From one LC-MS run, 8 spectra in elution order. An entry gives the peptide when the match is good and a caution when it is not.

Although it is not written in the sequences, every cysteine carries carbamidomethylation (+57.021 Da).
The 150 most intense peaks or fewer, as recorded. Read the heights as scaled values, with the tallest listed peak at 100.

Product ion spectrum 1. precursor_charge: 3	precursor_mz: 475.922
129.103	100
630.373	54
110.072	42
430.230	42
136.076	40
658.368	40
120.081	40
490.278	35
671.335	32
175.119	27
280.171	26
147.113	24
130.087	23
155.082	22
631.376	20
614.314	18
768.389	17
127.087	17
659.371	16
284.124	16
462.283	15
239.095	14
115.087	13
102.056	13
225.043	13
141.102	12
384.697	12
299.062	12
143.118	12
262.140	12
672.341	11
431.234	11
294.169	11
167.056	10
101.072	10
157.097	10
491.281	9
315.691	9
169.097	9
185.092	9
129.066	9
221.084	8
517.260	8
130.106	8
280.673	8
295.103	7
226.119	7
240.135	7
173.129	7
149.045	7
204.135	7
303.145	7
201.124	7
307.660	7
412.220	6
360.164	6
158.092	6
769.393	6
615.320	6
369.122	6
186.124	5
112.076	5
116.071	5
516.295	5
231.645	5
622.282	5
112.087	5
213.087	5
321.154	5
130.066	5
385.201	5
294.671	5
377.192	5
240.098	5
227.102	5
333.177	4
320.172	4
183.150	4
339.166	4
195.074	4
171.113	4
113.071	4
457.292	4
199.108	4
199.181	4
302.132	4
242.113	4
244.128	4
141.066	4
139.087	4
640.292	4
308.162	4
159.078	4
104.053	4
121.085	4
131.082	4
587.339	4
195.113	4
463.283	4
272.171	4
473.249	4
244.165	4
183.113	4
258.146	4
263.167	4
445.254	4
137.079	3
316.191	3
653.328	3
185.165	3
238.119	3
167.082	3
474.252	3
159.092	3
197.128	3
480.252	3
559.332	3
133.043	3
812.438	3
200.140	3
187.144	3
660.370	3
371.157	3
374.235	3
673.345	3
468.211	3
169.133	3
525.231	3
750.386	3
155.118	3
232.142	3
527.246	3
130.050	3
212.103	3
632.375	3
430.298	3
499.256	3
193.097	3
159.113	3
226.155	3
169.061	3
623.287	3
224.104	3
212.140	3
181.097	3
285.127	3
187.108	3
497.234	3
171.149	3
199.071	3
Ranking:
1) YRGLPAPGPSPADK	near certain
Taxon: Homo sapiens
Peak identities: 112.087 R-NH3 immonium, 129.103 y1-H2O, 130.087 y1-NH3, 136.076 Y immonium, 137.079 Y immonium isotope, 147.113 y1, 224.104 int(GPS-H2O), 226.119 int(APG), 242.113 int(GPS), 244.128 y2-H2O, 262.140 y2, 284.124 int(PAD), 285.127 int(PAD) isotope, 294.169 b5++, 294.671 b5++ isotope, 303.145 b2-NH3, 307.660 y6++, 308.162 y6++ isotope, 320.172 b2, 333.177 y3, 339.166 int(PGPS), 360.164 b3-NH3, 371.157 int(SPAD), 377.192 b3, 384.697 y8++, 385.201 y8++ isotope, 412.220 y4-H2O, 430.230 y4, 431.234 y4 isotope, 462.283 a4, 463.283 a4 isotope, 468.211 int(PSPAD), 473.249 b4-NH3, 490.278 b4, 491.281 b4 isotope, 499.256 y5-H2O, 517.260 y5, 614.314 y6, 615.320 y6 isotope, 630.373 a6, 631.376 a6 isotope, 632.375 a6 2nd isotope, 653.328 y7-H2O, 658.368 b6, 659.371 b6 isotope, 660.370 b6 2nd isotope, 671.335 y7, 672.341 y7 isotope, 673.345 y7 2nd isotope, 750.386 y8-H2O, 768.389 y8, 769.393 y8 isotope, 812.438 b8

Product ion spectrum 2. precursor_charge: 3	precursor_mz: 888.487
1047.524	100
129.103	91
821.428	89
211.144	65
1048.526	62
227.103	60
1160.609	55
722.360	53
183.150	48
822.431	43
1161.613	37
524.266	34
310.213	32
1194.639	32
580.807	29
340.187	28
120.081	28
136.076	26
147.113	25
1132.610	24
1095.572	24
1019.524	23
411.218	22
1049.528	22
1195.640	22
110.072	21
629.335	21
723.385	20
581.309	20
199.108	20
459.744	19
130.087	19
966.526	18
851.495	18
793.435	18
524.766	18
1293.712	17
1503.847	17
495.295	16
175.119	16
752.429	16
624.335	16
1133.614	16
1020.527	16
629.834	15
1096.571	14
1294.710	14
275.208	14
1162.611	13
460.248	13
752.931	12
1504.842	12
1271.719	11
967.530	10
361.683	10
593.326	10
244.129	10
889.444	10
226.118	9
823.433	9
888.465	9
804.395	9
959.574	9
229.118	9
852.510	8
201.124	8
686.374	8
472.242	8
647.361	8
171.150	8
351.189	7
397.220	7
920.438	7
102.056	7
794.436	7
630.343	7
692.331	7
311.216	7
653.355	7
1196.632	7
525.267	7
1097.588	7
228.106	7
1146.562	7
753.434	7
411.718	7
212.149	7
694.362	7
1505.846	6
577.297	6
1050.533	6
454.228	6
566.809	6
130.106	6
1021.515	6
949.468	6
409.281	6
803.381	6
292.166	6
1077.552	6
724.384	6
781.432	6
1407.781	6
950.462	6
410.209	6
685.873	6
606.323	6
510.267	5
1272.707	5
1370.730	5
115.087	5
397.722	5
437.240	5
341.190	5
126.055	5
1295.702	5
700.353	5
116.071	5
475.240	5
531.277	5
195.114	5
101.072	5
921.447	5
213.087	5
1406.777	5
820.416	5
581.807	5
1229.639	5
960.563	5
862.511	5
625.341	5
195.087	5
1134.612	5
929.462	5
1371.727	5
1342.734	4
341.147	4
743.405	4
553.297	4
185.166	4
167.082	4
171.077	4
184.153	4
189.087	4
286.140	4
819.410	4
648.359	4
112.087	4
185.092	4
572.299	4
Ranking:
1) GHRIEEVPELPLVVEDKVEGYKK	near certain
Taxon: Homo sapiens
Peak identities: 102.056 E immonium, 110.072 H immonium, 112.087 R-NH3 immonium, 129.103 y1-H2O, 130.087 y1-NH3, 130.106 y1-H2O isotope, 136.076 Y immonium, 147.113 y1, 183.150 int(LP-CO), 184.153 int(LP-CO) isotope, 195.087 b2, 199.108 int(PE-CO), 201.124 int(EV-CO), 211.144 int(LP), 212.149 int(LP) isotope, 227.103 int(PE), 228.106 int(PE) isotope, 229.118 int(EV), 244.129 int(DK), 275.208 y2, 286.140 int(VEG), 292.166 int(YK), 310.213 int(PLV), 311.216 int(PLV) isotope, 340.187 int(PEL), 341.190 int(PEL) isotope, 351.189 b3, 361.683 b6++, 409.281 int(PLVV), 411.218 b7++, 411.718 b7++ isotope, 437.240 int(PELP), 459.744 b8++, 460.248 b8++ isotope, 472.242 int(VEDK), 495.295 y4, 524.266 b9++, 524.766 b9++ isotope, 525.267 b9++ 2nd isotope, 572.299 b10-NH3++, 580.807 b10++, 581.309 b10++ isotope, 581.807 b10++ 2nd isotope, 606.323 y5-H2O, 624.335 y5, 625.341 y5 isotope, 629.335 b11++, 629.834 b11++ isotope, 647.361 y11++, 653.355 int(PLVVED), 685.873 b12++, 686.374 b12++ isotope, 694.362 a6, 722.360 b6, 752.429 y13++, 752.931 y13++ isotope, 753.434 y13++ 2nd isotope, 793.435 a7, 794.436 a7 isotope, 804.395 b7-NH3, 821.428 b7, 822.431 b7 isotope, 823.433 b7 2nd isotope, 851.495 y7, 966.526 y8, 967.530 y8 isotope, 1019.524 a9, 1020.527 a9 isotope, 1047.524 b9, 1048.526 b9 isotope, 1049.528 b9 2nd isotope, 1050.533 b9 3rd isotope, 1077.552 y9-H2O, 1095.572 y9, 1096.571 y9 isotope, 1132.610 a10, 1133.614 a10 isotope, 1134.612 a10 2nd isotope, 1160.609 b10, 1161.613 b10 isotope, 1162.611 b10 2nd isotope, 1194.639 y10, 1195.640 y10 isotope, 1293.712 y11, 1294.710 y11 isotope, 1503.847 y13, 1504.842 y13 isotope, 1505.846 y13 2nd isotope

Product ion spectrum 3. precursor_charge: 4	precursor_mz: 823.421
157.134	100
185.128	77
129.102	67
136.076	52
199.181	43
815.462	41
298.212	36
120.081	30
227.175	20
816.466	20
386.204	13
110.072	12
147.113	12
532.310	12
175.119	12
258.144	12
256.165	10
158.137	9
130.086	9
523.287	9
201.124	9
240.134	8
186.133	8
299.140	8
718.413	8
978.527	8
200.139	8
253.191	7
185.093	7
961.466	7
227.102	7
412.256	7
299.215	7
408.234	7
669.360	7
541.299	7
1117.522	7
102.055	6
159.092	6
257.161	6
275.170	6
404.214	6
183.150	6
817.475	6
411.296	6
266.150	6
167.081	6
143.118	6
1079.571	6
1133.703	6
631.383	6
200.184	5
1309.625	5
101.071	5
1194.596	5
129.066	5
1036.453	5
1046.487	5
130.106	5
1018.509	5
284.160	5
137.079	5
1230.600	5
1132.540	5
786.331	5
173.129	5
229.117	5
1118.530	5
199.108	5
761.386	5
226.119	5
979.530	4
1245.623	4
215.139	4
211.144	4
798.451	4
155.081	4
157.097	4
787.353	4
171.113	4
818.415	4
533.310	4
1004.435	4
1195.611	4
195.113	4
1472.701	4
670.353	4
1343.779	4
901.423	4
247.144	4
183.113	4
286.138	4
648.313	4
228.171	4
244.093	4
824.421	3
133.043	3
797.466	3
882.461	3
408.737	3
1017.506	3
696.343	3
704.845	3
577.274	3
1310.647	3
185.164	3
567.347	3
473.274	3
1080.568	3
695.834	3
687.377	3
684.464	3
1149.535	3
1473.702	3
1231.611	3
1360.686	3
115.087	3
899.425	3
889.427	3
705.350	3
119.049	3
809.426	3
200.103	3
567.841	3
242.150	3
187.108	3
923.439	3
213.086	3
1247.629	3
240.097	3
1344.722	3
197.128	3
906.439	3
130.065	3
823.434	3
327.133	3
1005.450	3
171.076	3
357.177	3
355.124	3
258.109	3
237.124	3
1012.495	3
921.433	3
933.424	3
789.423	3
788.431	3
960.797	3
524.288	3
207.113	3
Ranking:
1) AILILDNDGDRLFAKYYDDTYPSVKEQK	near certain
Taxon: Homo sapiens
Peak identities: 101.071 Q immonium, 102.055 E immonium, 120.081 F immonium, 129.102 y1-H2O, 130.086 y1-NH3, 130.106 y1-H2O isotope, 136.076 Y immonium, 137.079 Y immonium isotope, 147.113 y1, 157.097 int(PS-CO), 157.134 a2, 158.137 a2 isotope, 167.081 int(PS-H2O), 185.093 int(PS), 185.128 b2, 186.133 b2 isotope, 187.108 int(SV), 199.181 int(IL-CO), 200.139 int(AK), 200.184 int(IL-CO) isotope, 201.124 int(LD-CO), 227.175 int(IL), 228.171 int(VK), 229.117 int(LD), 240.097 int(EQ-H2O), 257.161 y2-H2O, 258.109 int(EQ), 258.144 y2-NH3, 266.150 int(PSV-H2O), 275.170 y2, 284.160 int(PSV), 298.212 b3, 299.140 int(YY-CO), 299.215 b3 isotope, 327.133 int(YY), 386.204 y3-H2O, 404.214 y3, 408.234 y7++, 408.737 y7++ isotope, 411.296 b4, 412.256 int(PSVK), 532.310 y4, 533.310 y4 isotope, 541.299 int(PSVKE), 631.383 y5, 669.360 int(PSVKEQ), 718.413 y6, 815.462 y7, 816.466 y7 isotope, 817.475 y7 2nd isotope, 960.797 y24+++, 978.527 y8, 979.530 y8 isotope, 1079.571 y9, 1080.568 y9 isotope, 1194.596 y10, 1309.625 y11, 1472.701 y12, 1473.702 y12 isotope

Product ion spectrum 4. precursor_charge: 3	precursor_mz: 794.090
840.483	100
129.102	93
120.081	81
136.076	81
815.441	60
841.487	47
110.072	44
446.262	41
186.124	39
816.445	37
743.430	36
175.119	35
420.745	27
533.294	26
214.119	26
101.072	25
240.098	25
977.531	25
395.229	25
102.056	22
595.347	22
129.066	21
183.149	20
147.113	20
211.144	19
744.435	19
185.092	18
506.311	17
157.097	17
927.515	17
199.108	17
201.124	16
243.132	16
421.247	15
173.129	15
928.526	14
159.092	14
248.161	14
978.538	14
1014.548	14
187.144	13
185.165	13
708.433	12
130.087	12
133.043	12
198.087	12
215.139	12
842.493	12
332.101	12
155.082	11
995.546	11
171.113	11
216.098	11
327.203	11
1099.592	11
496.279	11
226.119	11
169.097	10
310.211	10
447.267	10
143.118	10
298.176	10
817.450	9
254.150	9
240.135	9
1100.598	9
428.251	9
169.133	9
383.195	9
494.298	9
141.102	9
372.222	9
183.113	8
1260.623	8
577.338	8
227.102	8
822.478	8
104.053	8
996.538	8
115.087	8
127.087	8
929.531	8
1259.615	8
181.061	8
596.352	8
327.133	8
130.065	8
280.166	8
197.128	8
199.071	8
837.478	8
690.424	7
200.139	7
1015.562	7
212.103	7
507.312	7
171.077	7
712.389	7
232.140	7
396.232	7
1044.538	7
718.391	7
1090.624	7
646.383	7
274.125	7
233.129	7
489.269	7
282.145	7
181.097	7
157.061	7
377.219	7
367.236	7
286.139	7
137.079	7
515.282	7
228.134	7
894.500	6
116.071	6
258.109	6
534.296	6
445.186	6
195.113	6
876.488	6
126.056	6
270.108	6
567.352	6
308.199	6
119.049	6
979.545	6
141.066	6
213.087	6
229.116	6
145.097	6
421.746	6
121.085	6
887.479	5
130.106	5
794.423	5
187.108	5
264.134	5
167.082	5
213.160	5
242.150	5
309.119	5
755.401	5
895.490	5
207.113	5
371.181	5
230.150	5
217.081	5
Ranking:
1) TPSPLVLEGTIEQ[Deamidated]SSPPLSPTTK	likely
2) TPSPLVLEGTIEQSSPPLSPTTK selected as M+1	long shot
Either deamidation, or the instrument picked a heavier isotope.
Taxon: Homo sapiens
Peak identities, assuming the first: 102.056 E immonium, 116.071 y2-NH3++, 129.102 y1-H2O, 130.087 y1-NH3, 130.106 y1-H2O isotope, 147.113 y1, 171.113 a2, 181.097 b2-H2O, 199.108 b2, 230.150 y2-H2O, 248.161 y2, 264.134 int(PSP-H2O), 280.166 int(SPL-H2O), 282.145 int(PSP), 286.139 b3, 298.176 int(SPL), 308.199 int(PPL), 310.211 int(PLV), 372.222 y7++, 383.195 b4, 395.229 int(PSPL), 396.232 int(PSPL) isotope, 420.745 y8++, 421.247 y8++ isotope, 421.746 y8++ 2nd isotope, 428.251 y4-H2O, 446.262 y4, 447.267 y4 isotope, 494.298 int(PSPLV), 496.279 b5, 515.282 y5-H2O, 533.294 y5, 534.296 y5 isotope, 567.352 a6, 577.338 b6-H2O, 595.347 b6, 596.352 b6 isotope, 646.383 y6, 690.424 b7-H2O, 708.433 b7, 743.430 y7, 744.435 y7 isotope, 822.478 y8-H2O, 837.478 b8, 840.483 y8, 841.487 y8 isotope, 842.493 y8 2nd isotope, 876.488 b9-H2O, 894.500 b9, 927.515 y9, 928.526 y9 isotope, 929.531 y9 2nd isotope, 977.531 b10-H2O, 978.538 b10-H2O isotope, 979.545 b10-H2O 2nd isotope, 995.546 b10, 1014.548 y10, 1090.624 b11-H2O

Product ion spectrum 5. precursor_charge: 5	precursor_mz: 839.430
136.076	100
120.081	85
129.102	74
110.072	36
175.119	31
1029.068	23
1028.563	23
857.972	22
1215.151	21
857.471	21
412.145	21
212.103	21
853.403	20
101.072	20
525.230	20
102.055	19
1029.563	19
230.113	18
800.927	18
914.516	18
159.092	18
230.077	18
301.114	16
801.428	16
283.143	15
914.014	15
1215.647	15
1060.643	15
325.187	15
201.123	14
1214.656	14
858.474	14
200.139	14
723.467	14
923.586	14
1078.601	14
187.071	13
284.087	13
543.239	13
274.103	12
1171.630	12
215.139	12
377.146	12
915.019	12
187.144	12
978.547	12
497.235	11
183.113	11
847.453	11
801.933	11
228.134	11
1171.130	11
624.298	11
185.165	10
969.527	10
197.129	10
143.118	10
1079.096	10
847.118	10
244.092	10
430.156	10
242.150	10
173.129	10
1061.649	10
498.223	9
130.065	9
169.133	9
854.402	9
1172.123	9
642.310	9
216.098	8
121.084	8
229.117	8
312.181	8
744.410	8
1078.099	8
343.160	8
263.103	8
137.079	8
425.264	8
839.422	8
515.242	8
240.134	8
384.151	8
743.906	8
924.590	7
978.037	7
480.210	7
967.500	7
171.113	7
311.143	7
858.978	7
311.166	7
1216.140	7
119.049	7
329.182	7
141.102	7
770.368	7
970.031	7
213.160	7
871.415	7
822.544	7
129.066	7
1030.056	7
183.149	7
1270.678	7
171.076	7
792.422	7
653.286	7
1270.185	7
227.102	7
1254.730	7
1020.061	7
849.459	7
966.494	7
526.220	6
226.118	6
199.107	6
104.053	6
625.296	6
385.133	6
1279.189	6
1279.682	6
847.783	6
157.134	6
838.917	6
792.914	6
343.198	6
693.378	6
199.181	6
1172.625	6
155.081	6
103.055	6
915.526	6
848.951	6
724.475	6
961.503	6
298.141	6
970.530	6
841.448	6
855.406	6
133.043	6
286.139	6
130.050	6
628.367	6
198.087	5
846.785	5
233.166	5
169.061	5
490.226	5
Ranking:
1) EGDQIVGATIYFDNLQSGEVTQLLNTMGHHTVGLKLHR selected as M+1	likely
2) EGDQIVGATIYFDNLQ[Deamidated]SGEVTQLLNTMGHHTVGLKLHR	long shot
3) EGDQIVGATIYFDN[Deamidated]LQSGEVTQLLNTMGHHTVGLKLHR	long shot
Taxon: Homo sapiens
Peak identities, assuming the first: 101.072 Q immonium, 102.055 a1, 104.053 M immonium, 110.072 H immonium, 120.081 F immonium, 121.084 F immonium isotope, 129.066 int(GA), 136.076 Y immonium, 137.079 Y immonium isotope, 143.118 int(GL-CO), 169.061 b2-H2O, 171.113 int(GL), 173.129 int(VT-CO), 175.119 y1, 183.113 int(VT-H2O), 185.165 int(IV-CO), 187.071 b2, 187.144 int(TI-CO), 197.129 int(TI-H2O), 198.087 int(QS-H2O), 200.139 int(NL-CO), 201.123 int(VT), 212.103 int(TQ-H2O), 213.160 int(IV), 215.139 int(TI), 216.098 int(QS), 228.134 int(NL), 229.117 int(EV), 230.077 int(DN), 230.113 int(TQ), 242.150 int(QI), 244.092 int(DQ), 263.103 int(FD), 274.103 a3, 284.087 b3-H2O, 286.139 int(GEV), 301.114 int(GDQ), 312.181 y2, 325.187 int(TQL-H2O), 329.182 int(LQS), 343.160 int(DNL), 343.198 int(TQL), 377.146 int(FDN), 412.145 b4-H2O, 425.264 y3, 430.156 b4, 515.242 a5, 525.230 b5-H2O, 526.220 b5-NH3, 543.239 b5, 624.298 b6-H2O, 625.296 b6-H2O isotope, 642.310 b6, 693.378 y12++, 723.467 y6, 724.475 y6 isotope, 743.906 y13++, 744.410 y13++ isotope, 770.368 b8, 792.422 y14-NH3++, 800.927 y14++, 801.428 y14++ isotope, 801.933 y14++ 2nd isotope, 822.544 y7, 848.951 y15-NH3++, 849.459 y15-NH3++ isotope, 853.403 b9-H2O, 854.402 b9-H2O isotope, 855.406 b9-H2O 2nd isotope, 857.471 y15++, 857.972 y15++ isotope, 858.474 y15++ 2nd isotope, 858.978 y15++ 3rd isotope, 871.415 b9, 914.014 y16++, 914.516 y16++ isotope, 915.019 y16++ 2nd isotope, 915.526 y16++ 3rd isotope, 923.586 y8, 924.590 y8 isotope, 966.494 b10-H2O, 967.500 b10-H2O isotope, 969.527 y17-NH3++, 970.031 y17-NH3++ isotope, 970.530 y17-NH3++ 2nd isotope, 978.037 y17++, 978.547 y17++ isotope, 1020.061 y18-NH3++, 1028.563 y18++, 1029.068 y18++ isotope, 1029.563 y18++ 2nd isotope, 1030.056 y18++ 3rd isotope, 1060.643 y9, 1061.649 y9 isotope, 1078.099 y19++, 1078.601 y19++ isotope, 1079.096 y19++ 2nd isotope, 1171.130 y21++, 1171.630 y21++ isotope, 1172.123 y21++ 2nd isotope, 1172.625 y21++ 3rd isotope, 1214.656 y22++, 1215.151 y22++ isotope, 1215.647 y22++ 2nd isotope, 1216.140 y22++ 3rd isotope, 1254.730 y11

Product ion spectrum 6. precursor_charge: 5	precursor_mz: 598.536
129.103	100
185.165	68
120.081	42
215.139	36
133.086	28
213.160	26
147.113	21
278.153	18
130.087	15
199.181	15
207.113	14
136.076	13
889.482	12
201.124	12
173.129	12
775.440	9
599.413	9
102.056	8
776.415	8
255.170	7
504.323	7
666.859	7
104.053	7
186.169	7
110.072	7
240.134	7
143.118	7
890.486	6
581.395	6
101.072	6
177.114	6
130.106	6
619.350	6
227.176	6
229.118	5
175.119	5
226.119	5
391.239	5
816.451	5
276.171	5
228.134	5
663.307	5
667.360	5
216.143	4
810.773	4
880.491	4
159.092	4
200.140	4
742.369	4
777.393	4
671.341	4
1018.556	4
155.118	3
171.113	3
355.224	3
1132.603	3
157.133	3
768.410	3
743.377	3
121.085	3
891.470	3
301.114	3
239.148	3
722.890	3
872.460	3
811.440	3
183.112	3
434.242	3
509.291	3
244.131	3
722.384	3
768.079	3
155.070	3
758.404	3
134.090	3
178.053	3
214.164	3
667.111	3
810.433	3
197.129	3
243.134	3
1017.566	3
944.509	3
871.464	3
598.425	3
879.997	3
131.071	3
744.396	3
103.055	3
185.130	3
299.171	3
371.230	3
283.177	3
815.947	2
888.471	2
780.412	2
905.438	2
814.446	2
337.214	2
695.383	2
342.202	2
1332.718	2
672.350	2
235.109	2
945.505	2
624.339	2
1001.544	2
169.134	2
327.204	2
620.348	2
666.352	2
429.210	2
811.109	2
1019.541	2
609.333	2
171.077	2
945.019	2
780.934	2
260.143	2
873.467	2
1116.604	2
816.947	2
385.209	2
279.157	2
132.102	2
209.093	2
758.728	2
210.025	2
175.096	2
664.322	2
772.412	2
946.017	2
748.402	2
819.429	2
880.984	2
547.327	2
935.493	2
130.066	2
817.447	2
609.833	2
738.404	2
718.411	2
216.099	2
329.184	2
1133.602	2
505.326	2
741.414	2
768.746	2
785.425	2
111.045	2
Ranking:
1) VLISFKANDIEKAVQSLDKNGVDLLMK	near certain
Taxon: Homo sapiens
Peak identities: 101.072 Q immonium, 102.056 E immonium, 104.053 M immonium, 120.081 F immonium, 121.085 F immonium isotope, 129.103 y1-H2O, 130.087 y1-NH3, 130.106 y1-H2O isotope, 147.113 y1, 185.165 a2, 186.169 a2 isotope, 213.160 b2, 214.164 b2 isotope, 260.143 y2-H2O, 278.153 y2, 279.157 y2 isotope, 299.171 int(AVQ), 301.114 int(AND), 329.184 int(EKA), 342.202 int(DLL), 371.230 b7-H2O++, 385.209 int(GVDL), 391.239 y3, 429.210 int(KAND), 434.242 int(SFKA), 504.323 y4, 505.326 y4 isotope, 509.291 y9++, 619.350 y5, 620.348 y5 isotope, 666.859 y12++, 667.360 y12++ isotope, 718.411 y6, 722.384 y13-NH3++, 722.890 y13-NH3++ isotope, 758.404 y7-NH3, 775.440 y7, 810.433 y22+++, 810.773 y22+++ isotope, 811.109 y22+++ 2nd isotope, 811.440 y22+++ 3rd isotope, 815.947 y15++, 871.464 y8-H2O, 872.460 y8-NH3, 873.467 y8-NH3 isotope, 879.997 y16++, 880.491 y16++ isotope, 888.471 y24+++, 889.482 y8, 890.486 y8 isotope, 935.493 y17-H2O++, 944.509 y17++, 1017.566 y9, 1132.603 y10, 1133.602 y10 isotope, 1332.718 y12

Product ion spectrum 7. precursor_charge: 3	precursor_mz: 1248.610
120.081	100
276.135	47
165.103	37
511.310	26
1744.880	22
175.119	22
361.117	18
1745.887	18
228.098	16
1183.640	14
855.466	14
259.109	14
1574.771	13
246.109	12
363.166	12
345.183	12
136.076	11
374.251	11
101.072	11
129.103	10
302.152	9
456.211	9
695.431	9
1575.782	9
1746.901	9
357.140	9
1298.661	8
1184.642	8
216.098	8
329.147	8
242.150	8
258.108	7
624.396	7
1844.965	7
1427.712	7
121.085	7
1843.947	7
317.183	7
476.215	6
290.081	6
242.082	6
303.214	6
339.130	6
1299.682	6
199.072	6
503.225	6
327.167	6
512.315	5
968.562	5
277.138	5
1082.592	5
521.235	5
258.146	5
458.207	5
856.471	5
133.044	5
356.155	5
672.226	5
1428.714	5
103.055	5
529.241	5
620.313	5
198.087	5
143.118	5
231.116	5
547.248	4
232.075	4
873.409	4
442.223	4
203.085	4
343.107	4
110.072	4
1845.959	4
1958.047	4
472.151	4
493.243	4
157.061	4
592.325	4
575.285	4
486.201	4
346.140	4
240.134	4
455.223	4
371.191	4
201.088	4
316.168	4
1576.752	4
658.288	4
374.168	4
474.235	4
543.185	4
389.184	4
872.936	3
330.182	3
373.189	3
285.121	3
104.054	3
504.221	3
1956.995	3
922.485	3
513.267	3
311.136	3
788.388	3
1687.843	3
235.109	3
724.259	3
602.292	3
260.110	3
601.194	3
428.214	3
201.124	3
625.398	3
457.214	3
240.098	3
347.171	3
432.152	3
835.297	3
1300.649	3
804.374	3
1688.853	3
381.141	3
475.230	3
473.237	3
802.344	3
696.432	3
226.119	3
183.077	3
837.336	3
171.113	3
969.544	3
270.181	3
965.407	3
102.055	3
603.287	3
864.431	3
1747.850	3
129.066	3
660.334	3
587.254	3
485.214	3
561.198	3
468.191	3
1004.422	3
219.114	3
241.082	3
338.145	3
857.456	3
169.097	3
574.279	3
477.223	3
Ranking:
1) FQSSAVMALQEACEAYLVGLFEDTNLCAIHAKR selected as M+1	very likely
Taxon: Homo sapiens
Peak identities: 101.072 Q immonium, 102.055 E immonium, 104.054 M immonium, 110.072 H immonium, 120.081 F immonium, 121.085 F immonium isotope, 133.044 C(cam) immonium, 136.076 Y immonium, 143.118 int(AV-CO), 171.113 int(AV), 175.119 y1, 183.077 int(EA-H2O), 198.087 int(QS-H2O), 201.088 int(EA), 203.085 int(MA), 216.098 int(QS), 228.098 int(SSA-H2O), 231.116 int(VM), 232.075 int(AC), 235.109 int(AY), 240.098 int(QE-H2O), 240.134 int(SAV-H2O), 242.150 int(LQ), 246.109 int(SSA), 258.108 int(QE), 258.146 int(SAV), 259.109 b2-NH3, 260.110 b2-NH3 isotope, 270.181 int(LVG), 276.135 b2, 277.138 b2 isotope, 290.081 int(CE), 302.152 int(AVM), 303.214 y2, 311.136 int(QEA-H2O), 316.168 int(MAL), 329.147 int(QEA), 343.107 int(EAC-H2O), 346.140 b3-NH3, 361.117 int(EAC), 363.166 b3, 371.191 int(LQE), 373.189 int(AVMA), 374.168 int(QSSA), 374.251 y3, 389.184 int(SAVM), 432.152 int(ACEA), 493.243 a5, 503.225 b5-H2O, 511.310 y4, 512.315 y4 isotope, 521.235 b5, 592.325 y10++, 602.292 b6-H2O, 603.287 b6-NH3, 620.313 b6, 624.396 y5, 625.398 y5 isotope, 695.431 y6, 696.432 y6 isotope, 804.374 b8-H2O, 855.466 y7, 856.471 y7 isotope, 864.431 y15-NH3++, 872.936 y15++, 922.485 y16++, 968.562 y8, 1082.592 y9, 1183.640 y10, 1184.642 y10 isotope, 1298.661 y11, 1427.712 y12, 1428.714 y12 isotope, 1574.771 y13, 1575.782 y13 isotope, 1687.843 y14, 1688.853 y14 isotope, 1744.880 y15, 1745.887 y15 isotope, 1746.901 y15 2nd isotope, 1843.947 y16, 1844.965 y16 isotope, 1845.959 y16 2nd isotope

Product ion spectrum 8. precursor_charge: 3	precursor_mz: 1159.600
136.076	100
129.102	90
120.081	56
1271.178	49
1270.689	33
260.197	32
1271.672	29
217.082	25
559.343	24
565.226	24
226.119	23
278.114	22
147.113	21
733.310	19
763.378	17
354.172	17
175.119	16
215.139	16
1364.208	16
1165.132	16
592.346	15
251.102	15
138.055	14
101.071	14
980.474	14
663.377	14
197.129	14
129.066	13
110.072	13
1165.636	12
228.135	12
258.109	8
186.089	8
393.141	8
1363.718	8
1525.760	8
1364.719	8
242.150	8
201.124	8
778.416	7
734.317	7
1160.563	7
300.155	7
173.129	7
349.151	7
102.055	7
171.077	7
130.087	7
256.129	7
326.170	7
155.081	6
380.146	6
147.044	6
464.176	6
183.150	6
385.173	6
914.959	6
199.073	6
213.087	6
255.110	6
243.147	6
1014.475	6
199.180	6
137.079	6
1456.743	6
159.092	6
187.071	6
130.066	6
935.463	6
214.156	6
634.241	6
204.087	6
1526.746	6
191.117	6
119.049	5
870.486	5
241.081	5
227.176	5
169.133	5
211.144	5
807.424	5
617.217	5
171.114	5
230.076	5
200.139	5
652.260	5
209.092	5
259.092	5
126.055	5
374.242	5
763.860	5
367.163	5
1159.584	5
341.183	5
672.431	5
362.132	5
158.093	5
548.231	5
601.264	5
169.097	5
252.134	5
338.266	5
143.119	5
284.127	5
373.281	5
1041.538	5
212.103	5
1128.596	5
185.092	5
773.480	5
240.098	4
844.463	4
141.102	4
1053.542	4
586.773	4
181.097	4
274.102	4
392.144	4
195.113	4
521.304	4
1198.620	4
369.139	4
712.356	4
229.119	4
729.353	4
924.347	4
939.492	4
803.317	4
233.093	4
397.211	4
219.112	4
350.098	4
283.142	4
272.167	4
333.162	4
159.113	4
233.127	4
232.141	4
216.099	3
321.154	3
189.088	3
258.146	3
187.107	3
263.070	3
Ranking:
1) TDYNASVSVPDSSGPERILSISADIETIGEILK	very likely
Taxon: Homo sapiens
Peak identities: 102.055 E immonium, 129.102 y1-H2O, 130.087 y1-NH3, 136.076 Y immonium, 137.079 Y immonium isotope, 147.113 y1, 189.088 a2, 199.073 b2-H2O, 217.082 b2, 258.146 int(ASV), 260.197 y2, 274.102 int(SAD), 300.155 int(ADI), 349.151 int(YNA), 362.132 b3-H2O, 373.281 y3, 380.146 b3, 393.141 int(DYN), 464.176 int(DYNA), 559.343 y5, 565.226 b5, 634.241 b6-H2O, 652.260 b6, 672.431 y6, 733.310 b7-H2O, 734.317 b7-H2O isotope, 773.480 y7, 1270.689 y24++, 1363.718 y26++, 1364.208 y26++ isotope, 1364.719 y26++ 2nd isotope

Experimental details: Biological source: Homo sapiens. Sample conditions: material: peripheral blood mononuclear cells; treatment: untreated control; extract: nuclear proteins; method: Q Exactive LC-MS/MS. Proteins were cut into peptides with trypsin. Fragmentation was done with HCD.